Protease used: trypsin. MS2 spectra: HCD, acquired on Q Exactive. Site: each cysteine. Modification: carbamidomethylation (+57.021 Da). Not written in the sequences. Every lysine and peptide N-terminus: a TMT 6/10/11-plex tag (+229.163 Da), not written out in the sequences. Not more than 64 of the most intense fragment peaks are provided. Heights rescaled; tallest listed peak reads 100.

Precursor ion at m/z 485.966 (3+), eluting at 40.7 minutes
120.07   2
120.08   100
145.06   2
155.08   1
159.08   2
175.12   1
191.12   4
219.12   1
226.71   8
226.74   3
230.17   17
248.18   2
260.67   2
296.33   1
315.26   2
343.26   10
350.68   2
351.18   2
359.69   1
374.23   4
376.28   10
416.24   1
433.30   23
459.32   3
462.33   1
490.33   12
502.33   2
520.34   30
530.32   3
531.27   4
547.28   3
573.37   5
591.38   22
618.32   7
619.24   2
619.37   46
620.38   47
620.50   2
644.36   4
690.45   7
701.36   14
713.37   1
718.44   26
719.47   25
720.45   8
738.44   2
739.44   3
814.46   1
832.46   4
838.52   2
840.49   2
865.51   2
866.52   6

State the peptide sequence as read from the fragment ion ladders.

Precursor m/z = 485.966, charge = 3+, neutral mass = 1454.876 Da.

For the y series, read from the C-terminus and start from water plus a proton (19.018):
y1 376.28: +357.26 = K(+229.16)
y2 433.30: +57.02 = G
y3 520.34: +87.04 = S
y4 591.38: +71.04 = A
y5 738.44: +147.06 = F
Subtract the last y ion from the whole peptide (MH+): 717.44 = a gap (could be K(+229.16) + M, after taking off the terminal +229.16, in either order)

b series, N-terminal residue first, counted from a proton (1.007):
b1 343.26: +342.25 = L/I with the terminal +229.16
b2 490.33: +147.07 = F
b3 619.37: +129.04 = E
b4 718.44: +99.07 = V
b5 865.51: +147.07 = F

With a calculated mass of 1454.854 Da, LFEVFASGK is the matched peptide. Caveat: nothing in these steps tells L from I.

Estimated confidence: confident, 99%
Peak labels:
120.08,F immonium
145.06,int SG
159.08,int AS
191.12,int FA-CO
219.12,int FA
230.17,cleaved tag
260.67,y3^2
315.26,a1
343.26,b1
376.28,y1
433.30,y2
462.33,a2
490.33,b2
502.33,y3-H2O
520.34,y3
573.37,y4-H2O
591.38,y4
619.37,b3
690.45,a4
718.44,b4
738.44,y5
865.51,b5